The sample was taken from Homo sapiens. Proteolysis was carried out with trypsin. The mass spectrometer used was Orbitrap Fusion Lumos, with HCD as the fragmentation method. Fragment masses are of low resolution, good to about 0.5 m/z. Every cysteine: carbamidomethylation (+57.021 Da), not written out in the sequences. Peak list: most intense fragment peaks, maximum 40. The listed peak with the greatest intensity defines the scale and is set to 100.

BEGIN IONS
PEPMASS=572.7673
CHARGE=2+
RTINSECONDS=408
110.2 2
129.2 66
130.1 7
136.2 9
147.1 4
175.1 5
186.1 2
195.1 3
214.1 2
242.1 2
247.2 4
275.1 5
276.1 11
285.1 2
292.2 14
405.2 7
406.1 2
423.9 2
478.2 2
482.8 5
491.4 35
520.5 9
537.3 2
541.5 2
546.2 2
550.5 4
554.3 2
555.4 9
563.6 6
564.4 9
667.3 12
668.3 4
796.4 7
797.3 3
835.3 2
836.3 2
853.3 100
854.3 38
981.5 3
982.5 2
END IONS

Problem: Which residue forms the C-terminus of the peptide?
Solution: R (arginine).

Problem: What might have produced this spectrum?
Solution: YKGEFDETR
Confidence in the match: 99%

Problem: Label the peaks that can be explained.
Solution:
175.1 y1+
275.1 b2-NH3+
276.1 y2+
292.2 b2+
405.2 y3+
406.1 y3+ iso1
478.2 b4+
491.4 y8++
667.3 y5+
668.3 y5+ iso1
796.4 y6+
797.3 y6+ iso1
835.3 y7-H2O+
853.3 y7+
854.3 y7+ iso1
981.5 y8+
982.5 y8+ iso1

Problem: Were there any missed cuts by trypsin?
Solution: 1 skipped, after K2.

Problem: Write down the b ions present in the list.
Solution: b2 and b4.